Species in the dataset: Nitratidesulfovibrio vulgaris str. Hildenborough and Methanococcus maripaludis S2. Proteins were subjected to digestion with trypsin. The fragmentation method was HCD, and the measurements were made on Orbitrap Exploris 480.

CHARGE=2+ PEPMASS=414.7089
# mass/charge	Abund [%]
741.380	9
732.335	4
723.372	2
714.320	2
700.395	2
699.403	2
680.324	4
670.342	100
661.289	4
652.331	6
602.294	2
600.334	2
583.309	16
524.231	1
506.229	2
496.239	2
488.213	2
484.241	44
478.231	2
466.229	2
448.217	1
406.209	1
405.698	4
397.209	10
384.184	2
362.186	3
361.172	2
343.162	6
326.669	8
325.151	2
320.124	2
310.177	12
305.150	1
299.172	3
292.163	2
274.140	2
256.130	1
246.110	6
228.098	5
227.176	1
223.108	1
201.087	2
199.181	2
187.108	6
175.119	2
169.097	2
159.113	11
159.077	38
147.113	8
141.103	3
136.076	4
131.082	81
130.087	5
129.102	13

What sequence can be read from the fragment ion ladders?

The uncharged mass of the precursor at m/z 414.7089 (2+) is 827.403 Da.

y fragments, read from the C-terminus, starting with one water and one proton (19.018):
y1 147.113: +128.095 = K
y2 310.177: +163.064 = Y
y3 397.209: +87.032 = S
y4 484.241: +87.032 = S
y5 583.309: +99.068 = V
y6 670.342: +87.033 = S
y7 741.380: +71.038 = A
From the last y ion up to MH+: 87.03 = S

b ladder from the N-terminus, baseline proton = 1.007:
b2 159.077: +158.070 = tentatively A + S, or G + T, order unknown
b3 246.110: +87.033 = S

Matched peptide: SASVSSYK. Calculated mass: 827.402 Da.

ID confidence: 0.99
Annotated peaks: {"147.113": "y1", "310.177": "y2", "397.209": "y3", "484.241": "y4", "583.309": "y5", "670.342": "y6", "741.380": "y7", "159.077": "b2", "246.110": "b3", "129.102": "y1-H2O", "130.087": "y1-NH3", "466.229": "y4-H2O", "652.331": "y6-H2O", "326.669": "y6-H2O²⁺", "723.372": "y7-H2O", "362.186": "y7-H2O²⁺", "228.098": "b3-H2O", "131.082": "a2", "159.113": "internal SV-CO", "169.097": "internal SV-H2O", "187.108": "internal SV", "256.130": "internal SVS-H2O", "274.140": "internal SVS", "361.172": "internal SVSS", "136.076": "immonium Y"}